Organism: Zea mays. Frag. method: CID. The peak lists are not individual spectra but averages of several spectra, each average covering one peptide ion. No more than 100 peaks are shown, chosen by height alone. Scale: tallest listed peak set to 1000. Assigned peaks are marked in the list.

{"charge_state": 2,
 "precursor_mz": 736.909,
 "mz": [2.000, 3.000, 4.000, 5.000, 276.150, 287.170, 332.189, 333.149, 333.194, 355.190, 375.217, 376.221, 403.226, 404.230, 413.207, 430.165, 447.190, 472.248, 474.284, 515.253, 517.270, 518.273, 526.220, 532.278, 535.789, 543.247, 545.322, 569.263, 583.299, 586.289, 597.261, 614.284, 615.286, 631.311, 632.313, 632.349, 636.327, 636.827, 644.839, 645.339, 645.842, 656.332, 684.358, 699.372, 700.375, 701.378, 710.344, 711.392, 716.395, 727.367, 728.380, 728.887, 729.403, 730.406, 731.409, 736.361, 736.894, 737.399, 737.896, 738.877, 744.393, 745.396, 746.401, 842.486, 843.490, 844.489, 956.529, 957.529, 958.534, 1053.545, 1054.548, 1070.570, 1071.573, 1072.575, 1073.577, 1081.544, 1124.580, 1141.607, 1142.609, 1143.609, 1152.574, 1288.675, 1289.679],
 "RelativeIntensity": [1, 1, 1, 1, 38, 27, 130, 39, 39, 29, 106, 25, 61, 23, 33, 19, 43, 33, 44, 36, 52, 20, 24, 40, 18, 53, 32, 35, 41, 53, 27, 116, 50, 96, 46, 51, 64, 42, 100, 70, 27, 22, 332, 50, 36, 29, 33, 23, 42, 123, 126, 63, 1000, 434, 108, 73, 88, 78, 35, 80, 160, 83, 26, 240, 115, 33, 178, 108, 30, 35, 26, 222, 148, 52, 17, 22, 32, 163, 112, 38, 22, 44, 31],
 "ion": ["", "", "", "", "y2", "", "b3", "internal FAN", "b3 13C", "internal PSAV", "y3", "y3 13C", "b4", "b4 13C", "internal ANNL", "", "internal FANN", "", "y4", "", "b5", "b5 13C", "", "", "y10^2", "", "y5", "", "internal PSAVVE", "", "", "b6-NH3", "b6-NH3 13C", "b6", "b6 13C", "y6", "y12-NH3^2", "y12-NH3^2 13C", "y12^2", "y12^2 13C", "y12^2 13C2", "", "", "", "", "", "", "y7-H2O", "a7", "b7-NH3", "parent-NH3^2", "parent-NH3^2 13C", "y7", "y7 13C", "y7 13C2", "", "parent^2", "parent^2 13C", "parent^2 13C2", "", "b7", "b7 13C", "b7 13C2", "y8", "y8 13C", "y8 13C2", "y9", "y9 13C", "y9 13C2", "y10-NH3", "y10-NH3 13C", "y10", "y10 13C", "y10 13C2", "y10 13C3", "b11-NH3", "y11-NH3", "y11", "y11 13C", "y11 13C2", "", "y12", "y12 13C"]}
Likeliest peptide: ALFANNLPSAVVEK
Certainty: 99%
Not ruled out: n/a
PTMs: none
Chemical formula: C67H109N17O20
Theoretical neutral mass: 1471.8035 Da
Bonds covered: 11 of 13
Residues whose order the peaks leave open: A1-L2, E13-K14